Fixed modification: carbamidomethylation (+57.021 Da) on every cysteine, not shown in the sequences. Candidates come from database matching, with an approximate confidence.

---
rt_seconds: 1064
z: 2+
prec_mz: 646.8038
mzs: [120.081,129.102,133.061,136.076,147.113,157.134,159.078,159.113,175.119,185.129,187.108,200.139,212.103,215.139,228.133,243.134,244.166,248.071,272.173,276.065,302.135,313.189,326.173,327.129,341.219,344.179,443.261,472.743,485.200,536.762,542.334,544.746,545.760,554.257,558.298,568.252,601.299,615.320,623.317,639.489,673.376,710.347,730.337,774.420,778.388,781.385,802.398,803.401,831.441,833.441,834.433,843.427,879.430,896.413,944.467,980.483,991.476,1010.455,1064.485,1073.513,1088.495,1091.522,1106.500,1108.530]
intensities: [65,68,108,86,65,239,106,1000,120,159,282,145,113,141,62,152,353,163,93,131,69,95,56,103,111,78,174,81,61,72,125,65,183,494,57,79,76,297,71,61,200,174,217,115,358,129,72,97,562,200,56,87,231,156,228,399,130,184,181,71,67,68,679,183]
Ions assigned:
y1 +K: 147.113
y2 +P: 244.166
y4 +AQ: 443.261
y5 +V: 542.334
y6 +M: 673.376
y7 +T: 774.420
y8 +G: 831.441
y9 +C: 991.476
y10 +N(deam): 1106.500
b2 +SV: 187.108
b3 +N(deam): 302.135
y1-H2O: 129.102
y10-H2O: 1088.495
y10-H2O(2+): 544.746
a2: 159.113
Assignment: SVN(deam)CGTMVAQPK
How sure: 99%
Calculated monoisotopic mass: 1291.5901 Da; Intensity explained: 36%; Protein: Septin (Septin7, E9Q1G8); Residues: 14-25; Order taken from the database: S1-V2, A9-Q10

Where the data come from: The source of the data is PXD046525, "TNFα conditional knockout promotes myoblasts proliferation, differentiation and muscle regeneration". Sample origin: Mus musculus. Proteins were digested with trypsin. Recorded with HCD fragmentation (instrument: Orbitrap Exploris 480).